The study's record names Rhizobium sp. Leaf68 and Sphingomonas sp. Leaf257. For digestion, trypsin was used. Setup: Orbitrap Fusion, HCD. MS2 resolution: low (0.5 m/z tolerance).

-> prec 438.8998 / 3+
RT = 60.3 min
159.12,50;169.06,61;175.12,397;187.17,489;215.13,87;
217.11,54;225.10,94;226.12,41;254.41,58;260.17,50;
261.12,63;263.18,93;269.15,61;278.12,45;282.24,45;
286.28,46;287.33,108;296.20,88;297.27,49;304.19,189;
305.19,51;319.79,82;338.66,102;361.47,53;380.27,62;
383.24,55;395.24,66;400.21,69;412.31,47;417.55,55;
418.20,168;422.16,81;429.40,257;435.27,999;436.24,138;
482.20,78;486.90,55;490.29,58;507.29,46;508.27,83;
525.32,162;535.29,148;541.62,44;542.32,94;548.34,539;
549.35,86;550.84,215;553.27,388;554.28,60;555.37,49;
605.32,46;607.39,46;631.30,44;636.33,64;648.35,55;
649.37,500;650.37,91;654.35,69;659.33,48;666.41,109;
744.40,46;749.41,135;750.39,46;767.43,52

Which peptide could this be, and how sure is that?
1. ASHSGLLTIMER (99%)

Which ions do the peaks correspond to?
175.12 = y1, 304.19 = y2, 435.27 = y3, 548.34 = y4, 649.37 = y5, 159.12 = b2, 296.20 = b3, 383.24 = b4, 553.27 = b6, 666.41 = b7, 767.43 = b8, 418.20 = y3-NH3, 429.40 = y7-H2O 2+, 278.12 = b3-H2O, 422.16 = b5-H2O, 535.29 = b6-H2O, 648.35 = b7-H2O, 749.41 = b8-H2O, 436.24 = y3 M+1, 549.35 = y4 M+1, 554.28 = b6 M+1, 650.37 = y5 M+1, 750.39 = b8-H2O M+1

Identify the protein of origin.
Inositol-1-monophosphatase (HKX05_02190, A0A147J205, Sphingomonas sanguinis), residues 2 to 13; the same sequence is also encoded elsewhere (other genes: 2).

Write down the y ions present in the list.
y1, y2, y3, y4 and y5.